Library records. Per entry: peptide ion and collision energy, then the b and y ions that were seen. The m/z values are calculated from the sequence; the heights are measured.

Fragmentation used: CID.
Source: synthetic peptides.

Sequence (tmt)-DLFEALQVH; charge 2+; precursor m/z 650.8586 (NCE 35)
255.145   20 y2
345.197   6 b1
383.204   5 y3
458.281   6 b2
496.288   5 y4
567.325   14 y5
605.350   10 b3
696.367   2 y6
734.392   36 b4
805.429   74 b5
843.436   3 y7
918.513   40 b6
956.520   3 y8
1046.572   75 b7
1145.640   100 b8

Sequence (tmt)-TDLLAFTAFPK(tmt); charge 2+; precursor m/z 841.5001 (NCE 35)
331.218   8 b1
376.276   21 y1
446.245   42 b2
473.328   100 y2
505.797   4 y7++
559.329   34 b3
562.339   9 y8++
618.881   2 y9++
620.397   25 y3
672.413   43 b4
676.395   23 y10++
691.434   21 y4
743.450   47 b5
792.482   40 y5
890.518   30 b6
939.550   38 y6
991.566   21 b7
1010.587   34 y7
1062.603   32 b8
1123.671   21 y8
1209.672   51 b9
1236.755   26 y9
1306.724   4 b10
1351.782   6 y10

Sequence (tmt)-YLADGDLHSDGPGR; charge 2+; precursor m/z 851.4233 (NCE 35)
329.193   2 y3
386.215   89 y4
393.234   15 b1
501.242   3 y5
506.318   14 b2
557.790   1 b8++
577.355   14 b3
588.274   5 y6
658.820   7 b10++
687.330   1 b11++
692.382   91 b4
725.333   6 y7
735.857   3 b12++
749.403   4 b5
764.367   3 b13++
838.417   50 y8
864.430   56 b6
953.444   2 y9
977.514   8 b7
1010.465   63 y10
1114.573   12 b8
1125.492   9 y11
1196.529   10 y12
1201.605   3 b9
1309.613   8 y13
1316.632   100 b10
1373.653   2 b11
1527.728   2 b13

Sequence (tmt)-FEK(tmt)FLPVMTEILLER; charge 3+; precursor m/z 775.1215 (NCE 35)
377.239   2 b1
417.246   1 y3
432.273   11 b3++
505.807   38 b4++
506.281   17 b2
530.330   2 y4
562.349   100 b5++
600.836   3 y10++
610.876   6 b6++
643.414   10 y5
660.410   21 b7++
725.930   11 b8++
840.975   13 b10++
863.539   1 b3
873.504   7 y7
897.517   17 b11++
909.542   9 y13++
954.059   12 b12++
974.063   6 y14++
1004.544   11 y8
1010.608   7 b4
1075.123   3 b14++
1103.613   5 y9
1123.692   7 b5
1200.666   52 y10
1313.750   3 y11
1460.818   1 y12

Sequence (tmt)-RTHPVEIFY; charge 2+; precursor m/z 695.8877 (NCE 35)
329.150   4 y2
361.219   3 b4++
386.271   2 b1
410.753   19 b5++
452.732   4 y7++
475.274   100 b6++
487.319   2 b2
503.256   1 y8++
531.817   64 b7++
571.276   1 y4
605.351   69 b8++
624.378   19 b3
670.345   1 y5
767.397   5 y6
820.499   4 b5
904.456   2 y7
949.542   9 b6
1062.626   7 b7

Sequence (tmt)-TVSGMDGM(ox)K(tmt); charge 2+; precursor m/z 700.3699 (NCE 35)
331.218   9 b1
376.276   13 y1
413.704   1 y5++
430.286   13 b2
485.730   1 y7++
517.318   10 b3
523.311   2 y2
574.340   5 b4
580.333   51 y3
705.380   3 b5
820.407   100 b6
826.400   2 y5
877.429   2 b7
883.422   6 y6
970.453   14 y7
1024.464   4 b8
1069.522   9 y8

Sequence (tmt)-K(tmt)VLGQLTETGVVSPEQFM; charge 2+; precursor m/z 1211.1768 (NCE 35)
425.185   5 y3
554.228   3 y4
587.428   16 b1
651.281   60 y5
686.497   14 b2
714.945   19 b9++
738.313   40 y6
743.456   45 b10++
792.990   73 b11++
799.581   17 b3
837.381   9 y7
842.524   80 b12++
856.602   7 b4
886.040   75 b13++
934.567   3 b14++
936.450   2 y8
984.661   20 b5
993.471   7 y9
999.088   16 b15++
1063.117   50 b16++
1094.519   11 y10
1097.745   32 b6
1136.651   72 b17++
1198.792   6 b7
1324.609   5 y12
1327.835   35 b8
1428.883   26 b9
1437.693   3 y13
1485.904   12 b10
1584.973   51 b11
1622.773   2 y15
1684.041   100 b12
1735.857   2 y16
1771.073   73 b13
1834.926   1 y17
1997.168   2 b15

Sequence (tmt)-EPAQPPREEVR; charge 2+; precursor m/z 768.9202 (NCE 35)
274.187   30 y2
359.213   31 b1
403.230   6 y3
441.743   3 y7++
456.266   1 b2
527.303   6 b3
532.273   3 y4
567.809   2 b8++
589.817   100 y10++
632.330   9 b9++
655.361   37 b4
681.864   7 b10++
688.374   1 y5
752.414   24 b5
785.426   2 y6
882.479   16 y7
1005.568   3 b7
1010.538   2 y8
1134.610   9 b8
1178.628   22 y10
1263.653   50 b9
1362.721   9 b10